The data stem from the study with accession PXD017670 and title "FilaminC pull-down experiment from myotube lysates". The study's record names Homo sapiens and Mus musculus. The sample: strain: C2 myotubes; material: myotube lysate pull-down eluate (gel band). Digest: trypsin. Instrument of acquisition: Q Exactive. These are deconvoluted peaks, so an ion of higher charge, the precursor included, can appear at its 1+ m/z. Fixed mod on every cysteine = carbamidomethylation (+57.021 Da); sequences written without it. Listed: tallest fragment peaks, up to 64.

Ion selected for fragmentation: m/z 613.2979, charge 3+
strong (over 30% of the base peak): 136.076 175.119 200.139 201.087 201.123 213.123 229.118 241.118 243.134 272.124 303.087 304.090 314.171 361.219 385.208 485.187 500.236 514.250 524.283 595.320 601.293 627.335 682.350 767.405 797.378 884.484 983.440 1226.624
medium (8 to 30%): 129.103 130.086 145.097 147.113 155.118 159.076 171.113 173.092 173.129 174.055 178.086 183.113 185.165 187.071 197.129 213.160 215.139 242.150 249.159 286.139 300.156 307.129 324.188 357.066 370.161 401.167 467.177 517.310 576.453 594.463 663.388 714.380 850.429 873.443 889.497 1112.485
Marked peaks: 175.119 (y1), 361.219 (y3), 524.283 (y4), 595.320 (y5), 682.350 (y6), 797.378 (y7), 983.440 (y9), 1112.485 (y10), 243.134 (b2), 314.171 (b3), 385.208 (b4), 514.250 (b5), 627.335 (b6), 215.139 (a2), 272.124 (AAE internal), 286.139 (E[+14.0157]AA internal), 136.076 (imm. Y)
Putative IDs:
#1 VE[+14.0157]AAEIVEGEDSAYSVR	fair
#2 VEAAE[+14.0157]IVEGEDSAYSVR	speculative
Positional isomers that this scan does not fully resolve.
Measured neutral mass: 1836.872 Da